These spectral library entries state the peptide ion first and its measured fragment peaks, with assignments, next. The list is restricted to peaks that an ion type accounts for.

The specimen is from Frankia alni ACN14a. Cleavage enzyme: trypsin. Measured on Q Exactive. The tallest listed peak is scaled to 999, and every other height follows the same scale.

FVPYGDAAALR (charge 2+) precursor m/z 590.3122
86.097	145	immonium L/I
112.087	10	immonium R-NH3
120.081	486	immonium F
136.076	116	immonium Y
157.133	21	int(AL-CO)
158.092	28	y1-NH3
175.119	181	y1
185.129	11	int(AL)
197.129	11	int(VP)
219.149	720	a2
233.129	823	int(PY-CO)
247.144	134	b2
261.124	226	int(PY)
271.176	11	y2-NH3
288.201	24	y2
318.146	57	int(PYG)
342.213	11	y3-NH3
359.239	35	y3
418.716	19	y8++
430.278	82	y4
433.171	97	int(PYGD)
467.243	712	y9++
501.314	374	y5
504.208	19	int(PYGDA)
575.249	10	int(PYGDAA)
616.343	95	y6
673.363	999	y7
836.426	723	y8
915.471	13	y9-H2O
916.457	29	y9-NH3
933.479	772	y9
Confidence in the match: 0.99

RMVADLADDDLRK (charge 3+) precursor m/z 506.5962
129.103	52	y1-H2O
187.071	84	int(AD)
208.652	27	y3++
266.165	43	y4++
287.144	29	b5++
300.155	22	int(ADL)
303.215	21	y2
323.680	101	y5++
381.192	88	y6++
387.218	67	b3
416.298	260	y3
416.712	81	y7++
458.254	93	b4
531.326	120	y4
556.253	36	b5-NH3
573.282	999	b5
628.345	25	y5-H2O
646.352	148	y5
686.366	352	b6
743.370	61	y6-H2O
744.355	24	y6-NH3
757.408	43	b7
761.378	359	y6
814.401	28	y7-H2O
832.416	200	y7
855.406	67	b8-NH3
872.432	39	b8
Confidence in the match: 0.99

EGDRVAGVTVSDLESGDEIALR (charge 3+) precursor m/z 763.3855
173.129	201	int(VT-CO)
175.119	473	y1
201.124	315	int(VT)
229.117	149	int(DL)
288.203	126	y2
359.240	236	y3
434.220	210	b9-H2O++
472.324	127	y4
601.367	255	y5
628.300	121	b6
716.398	150	y6
773.417	492	y7
784.396	468	b8
860.448	999	y8
867.434	387	b9-H2O
885.441	389	b9
971.482	197	y9-H2O
972.473	134	y9-NH3
984.512	280	b10
989.491	748	y9
1102.572	176	y10
1186.571	504	b12
1217.610	147	y11
1304.636	258	y12
Confidence in the match: 0.99

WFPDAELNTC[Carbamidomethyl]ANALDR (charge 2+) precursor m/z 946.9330
159.091	125	immonium W
175.119	603	y1
185.092	128	int(PD-CO)
187.071	75	int(DA)
213.087	462	int(PD)
284.124	413	int(PDA)
290.144	138	y2
306.160	620	a2
316.150	117	b2-H2O
334.152	142	b2
403.229	95	y3
413.166	517	int(PDAE)
474.271	151	y4
526.252	217	int(PDAEL)
588.316	139	y5
640.294	81	int(PDAELN)
659.344	202	y6
771.358	155	y14-H2O++
771.849	265	y14-NH3++
780.359	540	y14++
819.377	431	y7
853.890	110	y15++
920.423	587	y8
1016.474	82	y9-H2O
1017.455	178	y9-NH3
1034.468	999	y9
1130.532	82	y10-NH3
1147.553	777	y10
1276.599	359	y11
1347.636	406	y12
1462.667	215	y13
1559.719	993	y14
Confidence in the match: 0.99

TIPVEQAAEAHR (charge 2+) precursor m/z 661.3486
101.072	38	immonium Q
158.092	12	y1-NH3
175.119	201	y1
187.144	774	a2
197.129	427	b2-H2O
215.139	145	b2
240.098	12	int(EQ-H2O)
258.107	22	int(EQ)
312.178	76	y2
326.171	215	int(PVE)
357.174	11	int(VEQ)
383.218	129	y3
447.215	122	y8-H2O++
454.231	105	int(PVEQ)
456.220	83	y8++
505.755	99	y9++
512.258	114	y4
525.269	75	int(PVEQA)
545.275	64	y10-H2O++
545.770	71	y10-NH3++
554.281	999	y10++
583.295	263	y5
654.332	312	y6
764.378	20	y7-H2O
765.364	47	y7-NH3
782.391	321	y7
893.423	51	y8-H2O
911.434	708	y8
1090.526	22	y10-NH3
1107.554	568	y10
Confidence in the match: 0.99

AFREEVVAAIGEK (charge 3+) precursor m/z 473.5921
115.087	88	int(AA-CO)
120.081	109	immonium F
129.102	331	y1-H2O
130.086	233	y1-NH3
143.082	69	int(AA)
143.118	85	int(VA-CO)
147.113	448	y1
157.133	115	int(AI-CO)
171.113	137	int(VA)
185.129	64	int(AI)
187.071	53	int(GE)
191.118	66	a2
242.150	92	int(VAA)
258.145	73	y2-H2O
276.155	74	y2
300.156	51	int(IGE)
313.187	57	int(AAIG)
317.153	69	b5++
333.177	647	y3
366.688	48	b6++
375.215	28	b3
446.261	453	y4
504.257	61	b4
517.298	487	y5
562.260	30	int(FREE)
588.335	999	y6
605.303	153	a5
633.298	966	b5
687.406	260	y7
704.368	193	a6
732.368	971	b6
831.438	194	b7
902.471	89	b8
973.504	27	b9
Confidence in the match: 0.99